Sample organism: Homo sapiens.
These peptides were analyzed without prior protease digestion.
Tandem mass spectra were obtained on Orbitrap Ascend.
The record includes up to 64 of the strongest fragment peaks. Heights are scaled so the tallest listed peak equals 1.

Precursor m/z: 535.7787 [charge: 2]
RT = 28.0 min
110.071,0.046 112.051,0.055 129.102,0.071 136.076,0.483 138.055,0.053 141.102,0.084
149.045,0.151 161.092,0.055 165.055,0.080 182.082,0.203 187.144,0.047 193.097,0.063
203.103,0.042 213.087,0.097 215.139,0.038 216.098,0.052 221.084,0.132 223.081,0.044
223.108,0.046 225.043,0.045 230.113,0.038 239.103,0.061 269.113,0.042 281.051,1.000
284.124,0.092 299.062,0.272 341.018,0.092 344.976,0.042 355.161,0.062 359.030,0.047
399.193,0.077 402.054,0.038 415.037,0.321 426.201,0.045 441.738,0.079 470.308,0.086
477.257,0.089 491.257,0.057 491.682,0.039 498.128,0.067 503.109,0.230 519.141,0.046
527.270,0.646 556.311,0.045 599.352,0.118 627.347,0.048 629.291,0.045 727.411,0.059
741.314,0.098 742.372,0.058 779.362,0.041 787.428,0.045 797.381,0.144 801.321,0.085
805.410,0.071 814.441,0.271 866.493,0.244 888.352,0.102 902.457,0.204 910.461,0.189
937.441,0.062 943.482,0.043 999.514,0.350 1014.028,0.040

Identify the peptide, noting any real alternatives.
APDAANKEIAA [99%]

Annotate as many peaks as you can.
[(527.270, "prec-NH3++"), (999.514, "y10"), (902.457, "y9"), (910.461, "b9"), (797.381, "b8"), (284.124, "b3"), (141.102, "a2"), (399.193, "b8++"), (355.161, "b4"), (491.257, "b10++"), (161.092, "y2"), (627.347, "y6-H2O"), (426.201, "b5"), (787.428, "y8"), (779.362, "b8-H2O")]

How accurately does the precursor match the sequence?
Theoretical m/z = 535.7775, thus error = +2.3 ppm.

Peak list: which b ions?
b3, b4, b5, b8, b9 and b10.

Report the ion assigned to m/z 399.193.
m/z 399.193, ion b8++, the first 8 residues (APDAANKE), charge 2+.